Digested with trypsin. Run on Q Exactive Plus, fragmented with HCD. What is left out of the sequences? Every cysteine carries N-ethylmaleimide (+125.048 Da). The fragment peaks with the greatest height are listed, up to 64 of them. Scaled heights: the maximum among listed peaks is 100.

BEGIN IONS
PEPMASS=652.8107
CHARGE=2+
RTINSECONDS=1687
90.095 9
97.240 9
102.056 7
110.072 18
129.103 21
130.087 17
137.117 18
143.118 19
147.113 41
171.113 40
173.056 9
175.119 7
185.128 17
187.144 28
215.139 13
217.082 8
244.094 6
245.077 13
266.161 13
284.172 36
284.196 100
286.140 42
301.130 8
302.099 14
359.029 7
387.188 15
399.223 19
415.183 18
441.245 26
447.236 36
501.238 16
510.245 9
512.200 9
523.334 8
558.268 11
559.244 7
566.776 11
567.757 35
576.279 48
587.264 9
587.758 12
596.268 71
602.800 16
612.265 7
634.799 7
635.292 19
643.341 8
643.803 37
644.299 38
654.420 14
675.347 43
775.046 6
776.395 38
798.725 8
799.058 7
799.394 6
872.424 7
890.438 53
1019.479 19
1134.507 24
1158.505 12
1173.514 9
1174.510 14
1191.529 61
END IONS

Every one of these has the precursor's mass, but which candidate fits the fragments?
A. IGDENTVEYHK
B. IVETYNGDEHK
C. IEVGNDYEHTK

A, that is, IGDENTVEYHK. Matched ions (b and y): 17 for A, 5 for B and 5 for C.

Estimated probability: 99%
Ion assignments:
mz,ion
102.056,immonium E
110.072,immonium H
129.103,y1-H2O+
130.087,y1-NH3+
143.118,a2+
147.113,y1+
171.113,b2+
173.056,GD internal
217.082,DE-CO internal
244.094,EN internal
245.077,DE internal
266.161,y2-H2O+
284.172,y2+
286.140,b3+
301.130,YH internal
302.099,GDE internal
387.188,a4+
415.183,b4+
447.236,y3+
501.238,y8-H2O++
510.245,y8++
512.200,b5-NH3+
558.268,y4-H2O+
567.757,y9++
576.279,y4+
587.264,y10-H2O++
587.758,y10-NH3++
596.268,y10++
612.265,b6-H2O+
643.803,precursor-H2O++
644.299,precursor-NH3++
675.347,y5+
776.395,y6+
872.424,y7-H2O+
890.438,y7+
1019.479,y8+
1134.507,y9+
1158.505,b10+
1173.514,y10-H2O+
1174.510,y10-NH3+
1191.529,y10+